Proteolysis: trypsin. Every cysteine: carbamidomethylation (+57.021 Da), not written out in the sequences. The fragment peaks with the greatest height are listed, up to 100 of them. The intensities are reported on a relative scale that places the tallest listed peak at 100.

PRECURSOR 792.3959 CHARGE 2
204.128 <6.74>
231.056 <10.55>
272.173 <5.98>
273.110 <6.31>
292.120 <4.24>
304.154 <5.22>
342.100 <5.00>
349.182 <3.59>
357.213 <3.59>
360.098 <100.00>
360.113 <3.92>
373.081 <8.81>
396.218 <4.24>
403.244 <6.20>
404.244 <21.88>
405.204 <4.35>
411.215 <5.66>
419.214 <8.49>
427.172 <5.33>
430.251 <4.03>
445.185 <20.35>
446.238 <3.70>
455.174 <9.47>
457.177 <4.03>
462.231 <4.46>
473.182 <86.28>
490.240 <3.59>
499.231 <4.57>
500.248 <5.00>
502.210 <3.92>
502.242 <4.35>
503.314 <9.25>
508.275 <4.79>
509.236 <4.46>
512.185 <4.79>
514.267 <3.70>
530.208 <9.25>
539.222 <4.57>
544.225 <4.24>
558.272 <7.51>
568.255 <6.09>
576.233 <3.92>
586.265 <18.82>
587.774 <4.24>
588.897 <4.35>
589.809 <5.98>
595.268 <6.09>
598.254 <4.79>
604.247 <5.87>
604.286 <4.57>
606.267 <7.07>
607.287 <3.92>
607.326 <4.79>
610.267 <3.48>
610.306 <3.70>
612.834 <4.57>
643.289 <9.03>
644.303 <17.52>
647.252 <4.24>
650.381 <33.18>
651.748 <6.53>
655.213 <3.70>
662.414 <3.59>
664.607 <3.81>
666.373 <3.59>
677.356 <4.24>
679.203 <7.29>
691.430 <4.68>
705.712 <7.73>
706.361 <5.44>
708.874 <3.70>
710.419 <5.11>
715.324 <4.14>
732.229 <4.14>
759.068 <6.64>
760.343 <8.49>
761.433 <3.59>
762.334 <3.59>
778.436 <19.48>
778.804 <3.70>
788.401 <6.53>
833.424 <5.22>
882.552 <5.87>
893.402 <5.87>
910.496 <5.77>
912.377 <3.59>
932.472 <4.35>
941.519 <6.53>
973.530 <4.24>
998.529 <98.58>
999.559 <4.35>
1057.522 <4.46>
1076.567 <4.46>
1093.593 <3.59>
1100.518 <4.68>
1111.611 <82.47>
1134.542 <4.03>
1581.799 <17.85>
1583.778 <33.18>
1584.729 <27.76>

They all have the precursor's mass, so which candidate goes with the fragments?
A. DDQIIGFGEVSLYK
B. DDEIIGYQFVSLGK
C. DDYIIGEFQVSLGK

DDEIIGYQFVSLGK (B). b and y ions that find a matching peak: 0 for A, 11 for B and 3 for C.

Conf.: confident
Assignments: 204.128 is y_2, 404.244 is y_4, 503.314 is y_5, 650.381 is y_6, 778.436 is y_7, 941.519 is y_8, 998.529 is y_9, 1111.611 is y_10, 677.356 is y_12^2+, 231.056 is b_2, 360.098 is b_3, 473.182 is b_4, 586.265 is b_5, 643.289 is b_6, 1093.593 is y_10-18, 455.174 is b_4-18, 568.255 is b_5-18, 445.185 is a_4, 558.272 is a_5, 1583.778 is prec, 462.231 is internal-IGYQ